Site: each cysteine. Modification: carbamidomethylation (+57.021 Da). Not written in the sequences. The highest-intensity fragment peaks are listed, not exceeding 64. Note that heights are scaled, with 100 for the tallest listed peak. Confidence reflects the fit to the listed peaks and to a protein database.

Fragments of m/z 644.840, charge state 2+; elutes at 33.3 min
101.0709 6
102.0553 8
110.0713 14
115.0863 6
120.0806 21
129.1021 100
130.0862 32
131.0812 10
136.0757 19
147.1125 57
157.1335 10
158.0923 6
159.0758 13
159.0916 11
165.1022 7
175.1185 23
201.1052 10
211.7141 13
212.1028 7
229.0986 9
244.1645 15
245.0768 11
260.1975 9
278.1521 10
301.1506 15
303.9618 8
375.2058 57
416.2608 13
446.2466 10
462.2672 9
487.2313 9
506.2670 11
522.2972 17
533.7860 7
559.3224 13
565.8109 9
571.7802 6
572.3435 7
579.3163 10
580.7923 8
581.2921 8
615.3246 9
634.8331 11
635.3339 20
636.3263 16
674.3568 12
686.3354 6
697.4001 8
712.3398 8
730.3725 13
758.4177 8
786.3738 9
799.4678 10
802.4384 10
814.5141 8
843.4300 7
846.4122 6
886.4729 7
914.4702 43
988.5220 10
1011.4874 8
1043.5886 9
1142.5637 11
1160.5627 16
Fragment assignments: [(129.10, "y1-H2O"), (147.11, "y1"), (375.21, "y3"), (914.47, "b8"), (130.09, "y1-NH3"), (1160.56, "y10"), (636.33, "precursor-NH3++"), (301.15, "b3"), (559.32, "y5"), (674.36, "y6"), (1142.56, "b10"), (506.27, "b9++"), (159.09, "imm. W"), (802.44, "y7"), (446.25, "y4"), (988.52, "y8"), (201.11, "internal PM-CO"), (278.15, "y2"), (487.23, "b4"), (229.10, "internal PM"), (615.32, "b5"), (712.34, "b6-H2O"), (581.29, "y10++ isotope"), (580.79, "y10++"), (886.47, "a8"), (843.43, "b7"), (571.78, "b10++")]
Rank 1: KGDWKDLAPMK (0.99)
Intensity explained: 57%; Backbone bonds with an ion: 9 of 10; Taxon: Mus musculus

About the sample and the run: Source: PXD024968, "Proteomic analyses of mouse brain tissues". Species: Mus musculus. Protease used: trypsin. The instrument was Q Exactive HF, and the fragmentation method was HCD.